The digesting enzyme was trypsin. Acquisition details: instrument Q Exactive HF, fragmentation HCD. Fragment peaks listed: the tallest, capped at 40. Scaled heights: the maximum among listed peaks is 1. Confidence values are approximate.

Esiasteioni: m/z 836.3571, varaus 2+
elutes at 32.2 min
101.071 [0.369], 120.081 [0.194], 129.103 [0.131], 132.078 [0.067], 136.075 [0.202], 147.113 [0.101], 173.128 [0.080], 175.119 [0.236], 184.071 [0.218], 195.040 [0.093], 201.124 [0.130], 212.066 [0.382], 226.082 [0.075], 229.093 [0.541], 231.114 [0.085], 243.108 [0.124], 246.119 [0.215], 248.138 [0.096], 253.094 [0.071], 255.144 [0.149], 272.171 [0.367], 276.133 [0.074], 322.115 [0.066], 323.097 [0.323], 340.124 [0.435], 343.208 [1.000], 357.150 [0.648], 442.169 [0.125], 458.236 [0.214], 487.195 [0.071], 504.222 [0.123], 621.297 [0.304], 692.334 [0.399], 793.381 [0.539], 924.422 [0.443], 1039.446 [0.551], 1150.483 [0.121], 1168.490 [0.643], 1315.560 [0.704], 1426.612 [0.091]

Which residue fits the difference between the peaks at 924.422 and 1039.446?
Between the peaks lies a gap of 115.024, matching aspartate (D), for which the residue mass is 115.027.

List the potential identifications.
NNQFEDMTAYDAPR
Confidence: 99%
Next best: none

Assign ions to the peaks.
y3 = 343.208 | y11 = 1315.560 | b3 = 357.150 | y10 = 1168.490 | y9 = 1039.446 | b2 = 229.093 | y7 = 793.381 | y8 = 924.422 | b3-17 = 340.124 | y6 = 692.334 | b2-17 = 212.066 | Imm-Q = 101.071 | y2 = 272.171 | y5 = 621.297 | y1 = 175.119 | y4 = 458.236 | Imm-Y = 136.075 | Imm-F = 120.081 | y2-17 = 255.144 | internal NQ = 243.108 | b4 = 504.222 | y10-18 = 1150.483 | internal QF-28 = 248.138 | internal QF = 276.133 | b4-17 = 487.195